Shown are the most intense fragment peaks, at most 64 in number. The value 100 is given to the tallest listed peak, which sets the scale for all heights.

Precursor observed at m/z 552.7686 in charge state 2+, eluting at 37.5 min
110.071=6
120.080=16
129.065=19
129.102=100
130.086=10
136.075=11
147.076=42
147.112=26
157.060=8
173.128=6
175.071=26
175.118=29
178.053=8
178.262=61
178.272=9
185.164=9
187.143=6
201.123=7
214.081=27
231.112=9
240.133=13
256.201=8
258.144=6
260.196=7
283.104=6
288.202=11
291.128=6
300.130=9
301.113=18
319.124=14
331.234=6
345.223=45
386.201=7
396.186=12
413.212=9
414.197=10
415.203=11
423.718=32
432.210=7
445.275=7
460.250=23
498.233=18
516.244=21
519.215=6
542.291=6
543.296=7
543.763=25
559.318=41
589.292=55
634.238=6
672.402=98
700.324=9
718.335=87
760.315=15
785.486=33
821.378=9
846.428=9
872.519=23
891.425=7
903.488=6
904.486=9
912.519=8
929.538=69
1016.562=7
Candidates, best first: {"[Gln->pyro-Glu]-QFKEEDGLR": "99%"}
Modified residues: cyclisation to pyroglutamate on the N-terminus | Elemental formula: C48H73N13O17 | Mass error: -1.9 ppm | Intensity explained: 33% | Bonds covered: 7 of 8 | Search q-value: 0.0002 | Source protein: VAMP associated protein B and C (VAPB, A0A8I5NSP4) | Location: 220-228 | Stretches of unproven order: Q1-F2
Fragment annotation:
110.071=6 none
120.080=16 imm. F
129.065=19 none
129.102=100 none
130.086=10 none
136.075=11 none
147.076=42 none
147.112=26 none
157.060=8 none
173.128=6 none
175.071=26 none
175.118=29 y1
178.053=8 none
178.262=61 none
178.272=9 none
185.164=9 none
187.143=6 none
201.123=7 none
214.081=27 none
231.112=9 a2
240.133=13 none
256.201=8 none
258.144=6 none
260.196=7 none
283.104=6 none
288.202=11 y2
291.128=6 none
300.130=9 none
301.113=18 none
319.124=14 none
331.234=6 none
345.223=45 y3
386.201=7 none
396.186=12 none
413.212=9 none
414.197=10 none
415.203=11 y7-NH3^2
423.718=32 y7^2
432.210=7 none
445.275=7 none
460.250=23 y4
498.233=18 b4-H2O
516.244=21 b4
519.215=6 none
542.291=6 none
543.296=7 none
543.763=25 parent-H2O^2
559.318=41 none
589.292=55 y5
634.238=6 none
672.402=98 none
700.324=9 y6-H2O
718.335=87 y6
760.315=15 b6
785.486=33 none
821.378=9 none
846.428=9 y7
872.519=23 none
891.425=7 none
903.488=6 none
904.486=9 none
912.519=8 none
929.538=69 none
1016.562=7 none

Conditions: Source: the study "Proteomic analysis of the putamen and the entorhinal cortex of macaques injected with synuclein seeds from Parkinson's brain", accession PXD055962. Sample details: organism: Papio (baboon). Protein digestion was performed with trypsin. The instrument was Orbitrap Fusion Lumos, and the fragmentation method was HCD.